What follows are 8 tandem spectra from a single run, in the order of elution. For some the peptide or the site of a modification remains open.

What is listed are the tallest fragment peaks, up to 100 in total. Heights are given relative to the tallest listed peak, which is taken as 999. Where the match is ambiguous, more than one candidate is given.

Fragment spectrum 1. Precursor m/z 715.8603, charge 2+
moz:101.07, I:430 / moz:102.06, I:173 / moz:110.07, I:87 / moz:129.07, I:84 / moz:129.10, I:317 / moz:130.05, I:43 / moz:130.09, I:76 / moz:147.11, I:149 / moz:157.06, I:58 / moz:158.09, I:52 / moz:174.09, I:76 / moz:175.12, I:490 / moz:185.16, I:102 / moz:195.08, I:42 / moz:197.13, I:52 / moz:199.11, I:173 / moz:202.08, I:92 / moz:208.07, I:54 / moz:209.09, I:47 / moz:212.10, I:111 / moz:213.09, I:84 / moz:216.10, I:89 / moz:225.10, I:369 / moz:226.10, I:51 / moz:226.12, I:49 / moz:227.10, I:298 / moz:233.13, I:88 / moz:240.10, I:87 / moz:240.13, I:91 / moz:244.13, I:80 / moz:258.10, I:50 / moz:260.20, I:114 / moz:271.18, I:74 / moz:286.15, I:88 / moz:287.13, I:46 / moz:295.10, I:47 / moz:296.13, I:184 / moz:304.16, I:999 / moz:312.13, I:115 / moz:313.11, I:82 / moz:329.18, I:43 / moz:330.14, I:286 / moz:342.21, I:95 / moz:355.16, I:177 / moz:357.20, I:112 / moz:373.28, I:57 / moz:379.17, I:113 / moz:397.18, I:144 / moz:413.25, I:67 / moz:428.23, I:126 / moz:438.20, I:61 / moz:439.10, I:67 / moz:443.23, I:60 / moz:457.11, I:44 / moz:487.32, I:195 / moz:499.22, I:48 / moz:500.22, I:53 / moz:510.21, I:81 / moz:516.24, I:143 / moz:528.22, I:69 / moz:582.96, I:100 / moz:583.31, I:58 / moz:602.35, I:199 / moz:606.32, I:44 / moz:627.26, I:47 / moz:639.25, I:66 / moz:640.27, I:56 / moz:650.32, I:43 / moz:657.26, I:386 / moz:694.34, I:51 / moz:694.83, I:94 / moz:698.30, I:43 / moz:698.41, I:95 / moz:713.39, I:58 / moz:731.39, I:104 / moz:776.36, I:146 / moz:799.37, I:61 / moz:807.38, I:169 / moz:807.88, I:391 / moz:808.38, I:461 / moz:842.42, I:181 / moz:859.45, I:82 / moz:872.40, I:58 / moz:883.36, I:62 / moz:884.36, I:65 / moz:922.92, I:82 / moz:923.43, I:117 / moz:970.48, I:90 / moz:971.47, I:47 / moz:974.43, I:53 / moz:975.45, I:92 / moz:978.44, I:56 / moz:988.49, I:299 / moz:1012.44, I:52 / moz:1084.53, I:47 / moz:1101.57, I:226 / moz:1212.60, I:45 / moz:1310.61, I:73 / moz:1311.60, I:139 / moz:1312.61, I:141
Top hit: NSQLEQEN(deam)NLLK (0.95)
What each peak is: 147.11 (y1); 260.20 (y2); 373.28 (y3); 487.32 (y4); 602.35 (y5); 731.39 (y6); 859.45 (y7); 988.49 (y8); 1101.57 (y9); 202.08 (b2); 330.14 (b3); 443.23 (b4); 129.10 (y1-H2O); 130.09 (y1-NH3); 713.39 (y6-H2O); 357.20 (y6-H2O(2+)); 842.42 (y7-NH3); 970.48 (y8-H2O); 971.47 (y8-NH3); 1212.60 (y10-NH3); 606.32 (y10-H2O(2+)); 650.32 (y11-NH3(2+)); 312.13 (b3-H2O); 313.11 (b3-NH3); 174.09 (a2); 329.18 (int SQL); 101.07 (immonium Q); 102.06 (immonium E)

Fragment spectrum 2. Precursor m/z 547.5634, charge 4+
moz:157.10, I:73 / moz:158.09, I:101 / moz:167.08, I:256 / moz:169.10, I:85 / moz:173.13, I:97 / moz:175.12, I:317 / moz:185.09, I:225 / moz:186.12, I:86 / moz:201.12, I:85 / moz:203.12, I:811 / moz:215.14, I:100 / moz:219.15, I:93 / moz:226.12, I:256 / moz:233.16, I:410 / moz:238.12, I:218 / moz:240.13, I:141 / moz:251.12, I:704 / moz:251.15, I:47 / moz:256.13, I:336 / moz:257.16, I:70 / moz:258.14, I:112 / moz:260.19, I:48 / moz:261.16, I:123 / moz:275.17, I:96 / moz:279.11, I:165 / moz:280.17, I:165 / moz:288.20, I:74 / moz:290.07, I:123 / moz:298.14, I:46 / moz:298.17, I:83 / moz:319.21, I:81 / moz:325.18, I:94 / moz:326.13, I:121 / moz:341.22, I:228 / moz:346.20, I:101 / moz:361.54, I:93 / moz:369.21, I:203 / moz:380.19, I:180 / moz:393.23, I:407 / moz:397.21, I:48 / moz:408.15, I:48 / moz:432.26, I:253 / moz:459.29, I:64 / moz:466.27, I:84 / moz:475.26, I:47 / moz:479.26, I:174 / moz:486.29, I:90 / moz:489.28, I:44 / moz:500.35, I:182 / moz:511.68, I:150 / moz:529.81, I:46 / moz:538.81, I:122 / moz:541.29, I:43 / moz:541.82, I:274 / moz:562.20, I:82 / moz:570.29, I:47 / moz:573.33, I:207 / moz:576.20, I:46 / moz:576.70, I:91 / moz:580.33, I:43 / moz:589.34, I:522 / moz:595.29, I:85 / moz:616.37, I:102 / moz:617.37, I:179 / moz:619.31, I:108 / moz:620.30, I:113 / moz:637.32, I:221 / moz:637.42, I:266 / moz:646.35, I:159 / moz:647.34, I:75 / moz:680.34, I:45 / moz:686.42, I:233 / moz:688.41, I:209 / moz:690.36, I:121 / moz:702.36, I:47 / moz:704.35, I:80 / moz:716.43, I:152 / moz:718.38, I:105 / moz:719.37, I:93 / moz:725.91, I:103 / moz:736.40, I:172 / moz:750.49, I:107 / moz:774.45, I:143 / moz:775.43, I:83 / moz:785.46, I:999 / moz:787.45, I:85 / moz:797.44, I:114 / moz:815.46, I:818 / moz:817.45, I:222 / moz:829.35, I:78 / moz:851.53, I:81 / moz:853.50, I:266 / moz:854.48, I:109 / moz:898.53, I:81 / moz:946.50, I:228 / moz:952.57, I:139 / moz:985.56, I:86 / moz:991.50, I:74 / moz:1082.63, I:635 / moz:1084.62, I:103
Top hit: EKPPANVPSALPSLPAGSGLKR at M+1 (0.90)
What each peak is: 175.12 (y1); 617.37 (y6); 688.41 (y7); 785.46 (y8); 393.23 (y8(2+)); 898.53 (y9); 985.56 (y10); 1082.63 (y11); 541.82 (y11(2+)); 361.54 (y11(3+)); 725.91 (y15(2+)); 258.14 (b2); 637.32 (b6); 736.40 (b7); 158.09 (y1-NH3); 240.13 (b2-H2O); 169.10 (b3-H2O(2+)); 619.31 (b6-H2O); 620.30 (b6-NH3); 718.38 (b7-H2O); 719.37 (b7-NH3); 226.12 (int PAG); 238.12 (int PSA-H2O); 256.13 (int PSA); 369.21 (int PSAL); 380.19 (int PPAN); 479.26 (int PPANV)

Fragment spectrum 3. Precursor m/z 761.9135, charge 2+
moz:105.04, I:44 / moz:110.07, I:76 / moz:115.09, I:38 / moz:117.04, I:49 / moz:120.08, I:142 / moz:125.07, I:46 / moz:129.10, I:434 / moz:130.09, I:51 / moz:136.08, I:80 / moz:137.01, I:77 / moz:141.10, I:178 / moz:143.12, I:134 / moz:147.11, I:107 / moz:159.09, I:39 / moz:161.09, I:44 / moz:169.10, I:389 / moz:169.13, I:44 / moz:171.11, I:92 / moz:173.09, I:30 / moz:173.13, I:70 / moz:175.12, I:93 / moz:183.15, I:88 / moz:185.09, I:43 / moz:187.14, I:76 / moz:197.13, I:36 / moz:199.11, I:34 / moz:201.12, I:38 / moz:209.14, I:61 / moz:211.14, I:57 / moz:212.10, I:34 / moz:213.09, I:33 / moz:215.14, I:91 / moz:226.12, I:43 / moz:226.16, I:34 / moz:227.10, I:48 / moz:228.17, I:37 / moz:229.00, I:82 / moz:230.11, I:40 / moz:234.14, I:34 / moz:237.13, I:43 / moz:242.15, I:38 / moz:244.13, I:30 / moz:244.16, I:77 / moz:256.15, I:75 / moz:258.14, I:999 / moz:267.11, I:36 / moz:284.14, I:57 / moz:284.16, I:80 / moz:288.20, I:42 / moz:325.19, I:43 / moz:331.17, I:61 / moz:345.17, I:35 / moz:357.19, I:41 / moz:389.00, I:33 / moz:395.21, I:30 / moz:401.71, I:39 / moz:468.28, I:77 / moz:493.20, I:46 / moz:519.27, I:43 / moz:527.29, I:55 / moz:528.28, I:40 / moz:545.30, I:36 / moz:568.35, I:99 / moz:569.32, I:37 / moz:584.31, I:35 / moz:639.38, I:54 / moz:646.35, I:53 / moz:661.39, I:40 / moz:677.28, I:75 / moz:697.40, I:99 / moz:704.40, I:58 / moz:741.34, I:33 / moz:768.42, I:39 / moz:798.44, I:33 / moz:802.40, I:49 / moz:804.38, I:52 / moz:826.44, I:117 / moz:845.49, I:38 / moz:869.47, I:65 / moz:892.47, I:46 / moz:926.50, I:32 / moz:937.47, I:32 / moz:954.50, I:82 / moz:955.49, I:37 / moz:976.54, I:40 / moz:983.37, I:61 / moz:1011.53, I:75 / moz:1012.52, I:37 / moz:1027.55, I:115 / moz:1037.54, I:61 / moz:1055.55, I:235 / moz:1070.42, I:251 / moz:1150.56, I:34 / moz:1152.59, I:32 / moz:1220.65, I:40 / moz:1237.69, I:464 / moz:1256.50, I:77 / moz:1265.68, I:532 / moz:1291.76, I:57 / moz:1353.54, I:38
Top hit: RAEGLGLEQTPLPAA (0.99)
What each peak is: 161.09 (y2); 258.14 (y3); 468.28 (y5); 569.32 (y6); 357.19 (b3); 527.29 (b5); 584.31 (b6); 697.40 (b7); 826.44 (b8); 954.50 (b9); 1055.55 (b10); 528.28 (b10(2+)); 1152.59 (b11); 1265.68 (b12); 937.47 (b9-NH3); 1037.54 (b10-H2O); 519.27 (b10-H2O(2+)); 798.44 (a8); 926.50 (a9); 1027.55 (a10); 1237.69 (a12)

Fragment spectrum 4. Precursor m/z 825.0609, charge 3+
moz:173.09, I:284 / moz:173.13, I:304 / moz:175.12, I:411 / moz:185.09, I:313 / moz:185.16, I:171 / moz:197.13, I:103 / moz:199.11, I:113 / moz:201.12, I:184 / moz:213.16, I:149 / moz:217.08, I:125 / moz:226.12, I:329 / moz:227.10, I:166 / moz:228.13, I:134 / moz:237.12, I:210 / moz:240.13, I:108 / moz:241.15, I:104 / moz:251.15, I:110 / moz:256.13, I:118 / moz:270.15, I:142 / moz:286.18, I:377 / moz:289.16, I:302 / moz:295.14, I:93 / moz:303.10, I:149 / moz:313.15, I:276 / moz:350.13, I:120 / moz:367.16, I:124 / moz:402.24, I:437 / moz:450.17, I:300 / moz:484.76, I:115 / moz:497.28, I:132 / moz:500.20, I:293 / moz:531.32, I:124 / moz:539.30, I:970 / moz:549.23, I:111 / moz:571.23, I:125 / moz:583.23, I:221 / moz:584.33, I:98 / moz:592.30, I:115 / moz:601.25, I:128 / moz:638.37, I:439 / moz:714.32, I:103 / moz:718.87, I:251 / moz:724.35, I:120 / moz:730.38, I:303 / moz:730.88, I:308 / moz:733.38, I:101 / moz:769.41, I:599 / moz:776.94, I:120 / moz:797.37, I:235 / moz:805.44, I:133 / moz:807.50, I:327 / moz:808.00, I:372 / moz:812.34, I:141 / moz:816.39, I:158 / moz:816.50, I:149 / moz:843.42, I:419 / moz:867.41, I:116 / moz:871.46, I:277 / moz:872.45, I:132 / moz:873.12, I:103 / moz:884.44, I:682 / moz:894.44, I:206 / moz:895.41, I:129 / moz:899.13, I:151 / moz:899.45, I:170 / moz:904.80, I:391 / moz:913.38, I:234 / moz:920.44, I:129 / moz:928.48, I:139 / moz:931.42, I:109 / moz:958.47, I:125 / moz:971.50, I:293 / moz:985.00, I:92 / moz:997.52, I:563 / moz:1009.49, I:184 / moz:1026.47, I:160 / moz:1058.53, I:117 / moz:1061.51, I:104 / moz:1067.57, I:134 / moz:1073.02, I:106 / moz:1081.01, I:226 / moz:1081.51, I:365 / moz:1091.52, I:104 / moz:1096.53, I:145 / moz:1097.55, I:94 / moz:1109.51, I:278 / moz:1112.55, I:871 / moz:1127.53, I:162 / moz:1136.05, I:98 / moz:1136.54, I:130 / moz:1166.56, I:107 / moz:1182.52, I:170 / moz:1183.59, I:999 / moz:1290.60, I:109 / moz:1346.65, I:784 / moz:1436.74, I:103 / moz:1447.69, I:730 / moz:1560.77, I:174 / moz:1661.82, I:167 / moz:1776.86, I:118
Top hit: SPQPASEDTLTYADLDMVHLNR (0.99)
What each peak is: 175.12 (y1); 289.16 (y2); 402.24 (y3); 539.30 (y4); 270.15 (y4(2+)); 638.37 (y5); 769.41 (y6); 884.44 (y7); 997.52 (y8); 1112.55 (y9); 1183.59 (y10); 592.30 (y10(2+)); 1346.65 (y11); 1447.69 (y12); 724.35 (y12(2+)); 1560.77 (y13); 1661.82 (y14); 1776.86 (y15); 1081.01 (y19(2+)); 185.09 (b2); 313.15 (b3); 812.34 (b8); 913.38 (b9); 1026.47 (b10); 1127.53 (b11); 1290.60 (b12); 867.41 (y7-NH3); 1166.56 (y10-NH3); 1136.54 (y20-NH3(2+)); 295.14 (b3-H2O); 1109.51 (b11-H2O); 217.08 (int SE); 226.12 (int PQ); 228.13 (int LN); 251.15 (int HL); 256.13 (int PAS); 350.13 (int YAD); 500.20 (int PASED); 601.25 (int PASEDT); 1081.51 (y19(2+) 13C)

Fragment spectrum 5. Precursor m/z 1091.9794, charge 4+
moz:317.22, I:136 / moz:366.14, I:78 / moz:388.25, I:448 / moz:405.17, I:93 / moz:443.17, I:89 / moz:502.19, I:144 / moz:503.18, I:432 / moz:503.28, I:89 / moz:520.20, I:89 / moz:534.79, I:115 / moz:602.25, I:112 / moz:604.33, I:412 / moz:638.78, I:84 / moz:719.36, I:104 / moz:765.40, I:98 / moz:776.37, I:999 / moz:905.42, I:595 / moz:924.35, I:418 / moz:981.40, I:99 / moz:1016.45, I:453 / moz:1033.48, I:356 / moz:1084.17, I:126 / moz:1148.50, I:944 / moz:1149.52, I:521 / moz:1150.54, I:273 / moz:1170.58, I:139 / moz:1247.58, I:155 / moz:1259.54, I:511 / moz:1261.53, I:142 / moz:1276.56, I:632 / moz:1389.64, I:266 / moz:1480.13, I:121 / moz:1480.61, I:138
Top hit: QEFDVMEDHAGTYGLGDRKDQEGYTMLQDQEGDTDAGLK at M+2 (0.85); something else (0.15)
What each peak is: 317.22 (y3); 388.25 (y4); 503.28 (y5); 604.33 (y6); 719.36 (y7); 776.37 (y8); 905.42 (y9); 1033.48 (y10); 1148.50 (y11); 1276.56 (y12); 638.78 (y12(2+)); 1389.64 (y13); 405.17 (b3); 520.20 (b4); 1261.53 (b22(2+)); 1016.45 (y10-NH3); 1259.54 (y12-NH3); 502.19 (b4-H2O); 503.18 (b4-NH3); 602.25 (b5-NH3)

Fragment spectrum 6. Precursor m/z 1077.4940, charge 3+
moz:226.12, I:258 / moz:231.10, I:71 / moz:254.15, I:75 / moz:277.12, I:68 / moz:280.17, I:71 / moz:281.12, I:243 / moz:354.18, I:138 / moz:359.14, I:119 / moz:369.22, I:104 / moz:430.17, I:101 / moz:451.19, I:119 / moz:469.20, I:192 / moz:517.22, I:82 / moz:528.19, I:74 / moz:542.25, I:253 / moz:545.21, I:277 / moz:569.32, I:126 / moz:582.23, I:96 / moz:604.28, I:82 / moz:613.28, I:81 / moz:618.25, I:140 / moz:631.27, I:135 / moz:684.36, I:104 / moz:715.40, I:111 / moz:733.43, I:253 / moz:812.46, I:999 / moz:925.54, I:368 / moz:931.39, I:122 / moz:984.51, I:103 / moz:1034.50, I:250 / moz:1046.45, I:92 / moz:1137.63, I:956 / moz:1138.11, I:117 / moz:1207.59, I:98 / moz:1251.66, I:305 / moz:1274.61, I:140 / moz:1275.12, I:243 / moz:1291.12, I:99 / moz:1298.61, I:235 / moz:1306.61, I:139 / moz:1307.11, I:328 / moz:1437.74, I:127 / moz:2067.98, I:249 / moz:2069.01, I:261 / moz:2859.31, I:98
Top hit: STSGPGMPM(ox)NWPQFEEWNPDLPHTTTKK at M+1 (0.55); STSGPGMP(ox)MNWPQFEEWNPDLPHTTTKK at M+1 (0.20); STSGP(ox)GMPMNWPQFEEWNPDLPHTTTKK at M+1 (0.05); STSGPGMPM(ox)N(deam)WPQFEEWNPDLPHTTTKK (0.05); something else (0.15)
What each peak is (top candidate): 715.40 (y6); 812.46 (y7); 925.54 (y8); 1137.63 (y10); 569.32 (y10(2+)); 1251.66 (y11); 1437.74 (y12); 2067.98 (y17); 1034.50 (y17(2+)); 1306.61 (y21(2+)); 618.25 (b7); 1274.61 (y21-CH4SO(2+)); 469.20 (b6-H2O); 226.12 (int PQ); 277.12 (int FE); 359.14 (int PM(ox)N); 545.21 (int PM(ox)NW); 631.27 (int PQFEE); 1307.11 (y21(2+) 13C)

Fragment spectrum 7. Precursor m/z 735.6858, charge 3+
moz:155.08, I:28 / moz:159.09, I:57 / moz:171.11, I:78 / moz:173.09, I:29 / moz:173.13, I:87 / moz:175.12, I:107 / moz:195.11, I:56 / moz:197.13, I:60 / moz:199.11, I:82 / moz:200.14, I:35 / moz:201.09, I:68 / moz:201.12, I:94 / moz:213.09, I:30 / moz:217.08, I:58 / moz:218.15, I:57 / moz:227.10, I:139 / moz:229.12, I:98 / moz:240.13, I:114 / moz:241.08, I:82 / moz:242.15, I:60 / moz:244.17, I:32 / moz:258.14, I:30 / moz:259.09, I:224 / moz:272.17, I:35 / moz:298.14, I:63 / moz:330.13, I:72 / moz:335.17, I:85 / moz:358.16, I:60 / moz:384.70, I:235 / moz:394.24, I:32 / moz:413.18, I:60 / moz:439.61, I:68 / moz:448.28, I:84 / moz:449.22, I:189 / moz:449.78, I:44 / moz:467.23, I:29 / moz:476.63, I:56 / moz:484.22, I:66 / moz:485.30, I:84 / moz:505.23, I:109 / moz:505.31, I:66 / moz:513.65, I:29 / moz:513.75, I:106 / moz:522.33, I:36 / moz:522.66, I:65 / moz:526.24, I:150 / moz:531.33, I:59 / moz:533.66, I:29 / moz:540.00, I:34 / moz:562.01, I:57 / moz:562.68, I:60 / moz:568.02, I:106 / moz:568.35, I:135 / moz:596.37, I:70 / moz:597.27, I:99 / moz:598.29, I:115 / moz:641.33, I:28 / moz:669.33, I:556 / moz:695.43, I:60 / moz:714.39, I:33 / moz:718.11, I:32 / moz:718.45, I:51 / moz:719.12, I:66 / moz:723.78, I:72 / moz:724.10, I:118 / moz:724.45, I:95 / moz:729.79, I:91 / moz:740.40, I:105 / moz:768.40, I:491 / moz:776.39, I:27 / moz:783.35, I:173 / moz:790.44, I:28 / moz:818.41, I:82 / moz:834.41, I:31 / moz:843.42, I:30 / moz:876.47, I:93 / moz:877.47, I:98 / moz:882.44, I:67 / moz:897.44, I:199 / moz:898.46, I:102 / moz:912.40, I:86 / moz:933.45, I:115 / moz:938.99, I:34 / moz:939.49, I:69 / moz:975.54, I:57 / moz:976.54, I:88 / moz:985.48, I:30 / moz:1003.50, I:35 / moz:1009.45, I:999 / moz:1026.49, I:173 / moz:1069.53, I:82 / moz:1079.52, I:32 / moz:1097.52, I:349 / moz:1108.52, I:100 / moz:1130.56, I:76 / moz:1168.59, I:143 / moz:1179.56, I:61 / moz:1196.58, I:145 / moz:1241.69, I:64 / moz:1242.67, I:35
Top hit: SLDPVQEPGGQAEAEGDVPGPR (0.35); something else (0.65)
What each peak is: 175.12 (y1); 272.17 (y2); 897.44 (y9); 449.22 (y9(2+)); 1026.49 (y10); 513.75 (y10(2+)); 1097.52 (y11); 783.35 (y16(2+)); 201.12 (b2); 1108.52 (b11); 1179.56 (b12); 1009.45 (y10-NH3); 505.23 (y10-NH3(2+)); 1079.52 (y11-H2O); 298.14 (b3-H2O); 173.13 (a2); 330.13 (int EAE)

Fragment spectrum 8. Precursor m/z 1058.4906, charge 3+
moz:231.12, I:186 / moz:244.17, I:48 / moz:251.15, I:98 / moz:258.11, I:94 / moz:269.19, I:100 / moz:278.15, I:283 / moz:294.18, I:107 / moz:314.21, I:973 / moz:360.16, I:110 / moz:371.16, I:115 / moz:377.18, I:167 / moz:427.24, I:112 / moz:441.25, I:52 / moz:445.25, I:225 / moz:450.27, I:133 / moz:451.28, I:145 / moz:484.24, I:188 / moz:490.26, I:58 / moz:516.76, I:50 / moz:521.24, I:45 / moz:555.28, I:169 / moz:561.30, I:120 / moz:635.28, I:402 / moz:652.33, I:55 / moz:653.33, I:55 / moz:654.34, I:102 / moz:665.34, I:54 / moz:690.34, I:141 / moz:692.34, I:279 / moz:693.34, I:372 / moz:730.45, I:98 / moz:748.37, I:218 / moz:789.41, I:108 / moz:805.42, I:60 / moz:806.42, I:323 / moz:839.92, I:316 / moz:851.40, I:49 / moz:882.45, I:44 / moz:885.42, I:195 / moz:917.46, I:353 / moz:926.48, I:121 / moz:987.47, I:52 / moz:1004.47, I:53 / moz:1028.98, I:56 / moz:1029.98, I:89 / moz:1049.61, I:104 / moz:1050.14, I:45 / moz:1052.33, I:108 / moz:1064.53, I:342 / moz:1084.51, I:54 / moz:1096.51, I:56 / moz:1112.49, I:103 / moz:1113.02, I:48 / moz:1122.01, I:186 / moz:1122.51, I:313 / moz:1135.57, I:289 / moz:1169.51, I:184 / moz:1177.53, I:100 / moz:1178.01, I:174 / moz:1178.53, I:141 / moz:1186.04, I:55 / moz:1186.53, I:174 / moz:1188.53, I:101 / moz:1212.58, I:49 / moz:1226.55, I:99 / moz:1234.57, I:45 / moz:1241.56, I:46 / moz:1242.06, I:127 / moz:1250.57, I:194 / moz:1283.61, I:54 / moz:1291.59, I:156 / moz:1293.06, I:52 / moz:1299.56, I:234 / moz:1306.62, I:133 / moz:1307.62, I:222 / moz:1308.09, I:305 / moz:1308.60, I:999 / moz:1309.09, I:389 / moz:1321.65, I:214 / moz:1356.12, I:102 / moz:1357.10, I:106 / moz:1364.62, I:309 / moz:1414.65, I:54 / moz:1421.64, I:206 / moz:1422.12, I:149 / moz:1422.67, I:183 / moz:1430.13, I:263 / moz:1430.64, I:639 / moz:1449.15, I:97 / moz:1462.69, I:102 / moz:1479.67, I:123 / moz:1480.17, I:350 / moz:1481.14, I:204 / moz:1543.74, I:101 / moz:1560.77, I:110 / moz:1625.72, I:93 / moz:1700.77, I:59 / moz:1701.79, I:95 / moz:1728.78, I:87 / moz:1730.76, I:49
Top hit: TLVMLDEQGEQLDRVEEGMNHINQDMK at M+1 (0.90)
What each peak is: 278.15 (y2); 521.24 (y4); 635.28 (y5); 748.37 (y6); 885.42 (y7); 1700.77 (y14); 1028.98 (y17(2+)); 1122.01 (y19(2+)); 1186.04 (y20(2+)); 1250.57 (y21(2+)); 1308.09 (y22(2+)); 1364.62 (y23(2+)); 1430.13 (y24(2+)); 1479.67 (y25(2+)); 314.21 (b3); 445.25 (b4); 1112.49 (y9-H2O); 1169.51 (y10-H2O); 1299.56 (y11-NH3); 1113.02 (y19-H2O(2+)); 1177.53 (y20-NH3(2+)); 1241.56 (y21-H2O(2+)); 1242.06 (y21-NH3(2+)); 1356.12 (y23-NH3(2+)); 1421.64 (y24-NH3(2+)); 427.24 (b4-H2O); 360.16 (int MLD); 1122.51 (y19(2+) 13C); 1308.60 (y22(2+) 13C); 1430.64 (y24(2+) 13C); 1480.17 (y25(2+) 13C)

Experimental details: The study covers Macaca mulatta and Rattus norvegicus. Recorded for this sample: material: dorsolateral prefrontal cortex; time: 25.3 years of age; age group: aged; extract: heat-stable fraction, total lysate (unenriched). Digestion: trypsin. Data acquired on Q Exactive.